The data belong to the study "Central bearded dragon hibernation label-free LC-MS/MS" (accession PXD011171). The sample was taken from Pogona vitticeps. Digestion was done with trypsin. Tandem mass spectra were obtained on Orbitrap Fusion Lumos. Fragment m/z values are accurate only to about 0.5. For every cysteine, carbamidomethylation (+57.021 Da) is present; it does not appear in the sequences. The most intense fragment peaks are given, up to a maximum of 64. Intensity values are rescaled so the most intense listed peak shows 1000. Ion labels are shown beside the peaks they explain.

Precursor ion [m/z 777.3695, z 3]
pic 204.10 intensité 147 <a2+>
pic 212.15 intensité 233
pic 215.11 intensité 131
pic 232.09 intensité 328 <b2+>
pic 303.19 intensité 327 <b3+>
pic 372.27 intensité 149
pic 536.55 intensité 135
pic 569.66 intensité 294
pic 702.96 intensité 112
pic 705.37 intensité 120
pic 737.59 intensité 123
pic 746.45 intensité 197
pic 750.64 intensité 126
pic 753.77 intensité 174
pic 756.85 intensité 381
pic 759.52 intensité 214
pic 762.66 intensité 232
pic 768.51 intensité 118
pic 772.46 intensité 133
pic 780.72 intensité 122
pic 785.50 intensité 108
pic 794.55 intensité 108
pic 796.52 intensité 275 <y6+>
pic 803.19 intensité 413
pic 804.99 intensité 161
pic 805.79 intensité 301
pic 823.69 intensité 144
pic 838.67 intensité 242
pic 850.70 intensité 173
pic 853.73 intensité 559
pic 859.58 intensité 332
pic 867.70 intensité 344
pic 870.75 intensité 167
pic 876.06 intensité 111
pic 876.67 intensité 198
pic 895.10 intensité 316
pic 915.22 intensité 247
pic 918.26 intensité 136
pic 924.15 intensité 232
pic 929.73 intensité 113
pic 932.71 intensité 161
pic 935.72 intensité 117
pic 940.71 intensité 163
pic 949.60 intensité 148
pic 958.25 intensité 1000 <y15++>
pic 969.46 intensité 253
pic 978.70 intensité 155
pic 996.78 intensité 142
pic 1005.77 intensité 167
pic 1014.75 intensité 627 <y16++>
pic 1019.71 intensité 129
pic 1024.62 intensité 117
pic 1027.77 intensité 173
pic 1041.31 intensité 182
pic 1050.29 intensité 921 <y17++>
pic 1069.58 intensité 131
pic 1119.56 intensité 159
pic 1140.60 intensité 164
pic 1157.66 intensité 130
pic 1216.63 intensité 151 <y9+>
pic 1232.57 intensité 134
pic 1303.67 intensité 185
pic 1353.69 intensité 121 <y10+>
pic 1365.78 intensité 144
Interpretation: ACALSSCINHKEYPFKIEY (high, 90%)
Elemental formula: C104H156N26O31S2 | Monoisotopic mass: 2329.0871 Da | Mass error: -0.2 ppm | Explained intensity: 27% | Bond coverage: 6 of 18 | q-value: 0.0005 | From protein: Aldo-keto reductase family 1 member B1 isoform X1 (AKR1B1, A0A6J0V4A6) | Protein's organism: Pogona vitticeps | Order not shown by the fragments: A1-C2, S5-N9, K11-Y13, P14-Y19